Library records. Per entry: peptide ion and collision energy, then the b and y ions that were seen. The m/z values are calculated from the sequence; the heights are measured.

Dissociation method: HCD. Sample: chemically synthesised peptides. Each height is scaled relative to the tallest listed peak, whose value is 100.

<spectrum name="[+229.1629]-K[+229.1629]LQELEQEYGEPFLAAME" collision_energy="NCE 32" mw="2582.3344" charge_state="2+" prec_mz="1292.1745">
<mass>148.060 279.101 350.138 421.175 534.259 587.428 700.512 778.380 810.456 828.571 838.967 903.488 952.014 957.613 1025.548 1070.697 1082.091 1117.609 1153.128 1199.740 1327.799 1456.841 1619.905 1676.926 1805.969</mass>
<abundance>1 6 2 1 2 6 3 13 22 4 19 100 18 6 33 5 16 12 5 8 5 8 3 2 7</abundance>
<assignment>"y1" "y2" "y3" "y4" "y5" "b1" "b2" "y7" "b9^2" "b3" "b10^2" "b11^2" "b12^2" "b4" "b13^2" "b5" "b14^2" "b15^2" "b16^2" "b6" "b7" "b8" "b9" "b10" "b11"</assignment>
</spectrum>

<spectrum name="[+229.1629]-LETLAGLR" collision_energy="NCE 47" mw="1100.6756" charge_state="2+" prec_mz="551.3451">
<mass>175.119 288.203 343.254 345.224 416.262 472.297 573.345 630.393 686.429 757.466 759.436 814.487</mass>
<abundance>100 6 26 10 10 44 72 23 41 23 15 24</abundance>
<assignment>"y1" "y2" "b1" "y3" "y4" "b2" "b3" "y6" "b4" "b5" "y7" "b6"</assignment>
</spectrum>

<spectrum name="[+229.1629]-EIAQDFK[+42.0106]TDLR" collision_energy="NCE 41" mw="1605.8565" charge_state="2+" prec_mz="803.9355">
<mass>175.119 288.203 359.213 403.230 472.297 504.278 543.334 671.393 674.383 786.419 821.452 933.488 936.479 1103.593 1135.574 1248.658 1319.668</mass>
<abundance>33 100 49 3 19 2 13 7 1 27 16 5 2 1 4 3 1</abundance>
<assignment>"y1" "y2" "b1" "y3" "b2" "y4" "b3" "b4" "y5" "b5" "y6" "b6" "y7" "b7" "y9" "y10" "b9"</assignment>
</spectrum>

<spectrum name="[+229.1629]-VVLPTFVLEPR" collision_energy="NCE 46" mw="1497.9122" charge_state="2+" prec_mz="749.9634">
<mass>175.119 272.172 329.239 401.214 428.307 514.298 541.391 613.367 739.492 760.435 861.483 886.560 958.536 985.628 1071.620 1170.688</mass>
<abundance>41 100 81 4 58 4 33 2 10 2 1 5 5 1 2 2</abundance>
<assignment>"y1" "y2" "b1" "y3" "b2" "y4" "b3" "y5" "b5" "y6" "y7" "b6" "y8" "b7" "y9" "y10"</assignment>
</spectrum>

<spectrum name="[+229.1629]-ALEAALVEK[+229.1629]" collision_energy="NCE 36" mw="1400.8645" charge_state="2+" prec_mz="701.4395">
<mass>301.207 376.276 414.291 505.318 543.334 604.387 614.371 685.408 717.471 788.508 798.492 859.545 897.561 988.588 1026.603 1101.672</mass>
<abundance>81 74 52 69 86 58 67 100 51 46 87 56 53 42 31 36</abundance>
<assignment>"b1" "y1" "b2" "y2" "b3" "y3" "b4" "b5" "y4" "y5" "b6" "y6" "b7" "y7" "b8" "y8"</assignment>
</spectrum>